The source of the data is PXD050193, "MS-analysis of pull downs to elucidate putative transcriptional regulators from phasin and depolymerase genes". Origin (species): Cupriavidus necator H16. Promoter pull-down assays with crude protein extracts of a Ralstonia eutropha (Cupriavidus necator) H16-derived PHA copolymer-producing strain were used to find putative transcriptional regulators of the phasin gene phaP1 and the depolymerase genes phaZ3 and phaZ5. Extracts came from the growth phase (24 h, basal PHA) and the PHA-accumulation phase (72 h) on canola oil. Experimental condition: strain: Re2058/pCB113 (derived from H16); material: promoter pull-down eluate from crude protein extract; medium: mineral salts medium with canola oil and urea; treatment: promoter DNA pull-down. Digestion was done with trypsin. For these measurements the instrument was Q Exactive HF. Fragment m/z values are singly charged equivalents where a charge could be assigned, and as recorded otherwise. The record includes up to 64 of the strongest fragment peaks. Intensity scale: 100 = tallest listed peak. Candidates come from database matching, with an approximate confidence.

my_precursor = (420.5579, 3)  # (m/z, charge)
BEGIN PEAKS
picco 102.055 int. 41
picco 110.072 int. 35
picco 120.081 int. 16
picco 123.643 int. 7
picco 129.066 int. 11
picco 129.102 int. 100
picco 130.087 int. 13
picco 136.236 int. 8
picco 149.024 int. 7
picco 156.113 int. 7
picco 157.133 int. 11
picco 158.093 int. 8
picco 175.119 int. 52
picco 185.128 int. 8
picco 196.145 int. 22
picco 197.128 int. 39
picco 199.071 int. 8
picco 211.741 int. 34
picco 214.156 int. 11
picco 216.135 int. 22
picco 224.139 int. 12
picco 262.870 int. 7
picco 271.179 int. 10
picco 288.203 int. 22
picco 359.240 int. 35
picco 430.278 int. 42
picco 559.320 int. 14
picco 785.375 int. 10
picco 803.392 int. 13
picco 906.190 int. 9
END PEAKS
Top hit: QLSKEDEAALR (high, 99%)
Modified residues: none; Elemental formula: C52H90N16O20; Monoisotopic mass: 1258.6517 Da; Share of listed intensity explained: 43%; Bond coverage: 6 of 10; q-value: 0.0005; Precursor neutral mass: 1258.652 Da
Assigned peaks: 175.119 = y1 | 430.278 = y4 | 102.055 = imm(E) | 359.240 = y3 | 288.203 = y2 | 559.320 = y5 | 803.392 = y7 | 224.139 = b2-H2O | 214.156 = a2 | 271.179 = y2-NH3 | 785.375 = y7-H2O | 158.093 = y1-NH3